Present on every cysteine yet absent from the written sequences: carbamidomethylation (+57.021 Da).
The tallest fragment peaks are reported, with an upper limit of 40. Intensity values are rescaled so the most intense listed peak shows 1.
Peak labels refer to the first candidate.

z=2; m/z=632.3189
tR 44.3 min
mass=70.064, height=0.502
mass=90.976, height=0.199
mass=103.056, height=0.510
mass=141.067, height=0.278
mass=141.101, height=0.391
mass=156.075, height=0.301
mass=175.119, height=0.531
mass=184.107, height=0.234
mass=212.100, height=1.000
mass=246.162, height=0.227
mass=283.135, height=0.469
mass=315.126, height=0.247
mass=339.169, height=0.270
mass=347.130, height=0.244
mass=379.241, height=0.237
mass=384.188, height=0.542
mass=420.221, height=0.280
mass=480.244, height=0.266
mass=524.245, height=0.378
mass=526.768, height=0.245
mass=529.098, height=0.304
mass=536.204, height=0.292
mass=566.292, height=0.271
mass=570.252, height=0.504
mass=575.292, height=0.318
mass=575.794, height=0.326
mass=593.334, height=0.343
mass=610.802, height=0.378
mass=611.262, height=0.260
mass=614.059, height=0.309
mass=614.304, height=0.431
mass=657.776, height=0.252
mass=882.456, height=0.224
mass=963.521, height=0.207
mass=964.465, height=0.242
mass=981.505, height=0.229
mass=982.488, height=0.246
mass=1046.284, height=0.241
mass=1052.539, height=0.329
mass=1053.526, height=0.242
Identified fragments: 175.119 y1, 593.334 y5, 981.505 y9, 1052.539 y10, 526.768 y10++, 575.292 y11++, 212.100 b2, 283.135 b3, 384.188 b4, 570.252 b6, 964.465 y9-NH3, 566.292 y11-H2O++, 184.107 a2, 70.064 imm(P), 575.794 y11++ M+1
Sequences that fit:
1. NPATGETLGTFR (confidence 99%)
Chemical formula: C54H86N16O19
Theoretical neutral mass: 1262.6255 Da
Matched intensity: 46%
Backbone bonds with an ion: 7 of 11
From protein: Aldehyde dehydrogenase (putA, I3R3V2)
Species: Haloferax mediterranei

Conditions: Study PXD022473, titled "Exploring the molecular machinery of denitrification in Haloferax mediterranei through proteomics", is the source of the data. In terms of species, the sample is from Haloferax mediterranei ATCC 33500. Sample conditions: strain: R-4 (ATCC 33500); material: membrane fraction (detergent micelles); genotype: wild type; treatment: anaerobic with 50 mM nitrate (denitrifying); time: 6 days anaerobic incubation; medium: 20% salt water with 0.5% yeast extract; extract: Triton X-100 solubilised membrane proteins; method: reversed-phase peptide LC, positive ESI QTOF, Auto MS/MS. Enzymatic digestion was performed using trypsin. Tandem mass spectra were obtained by CID.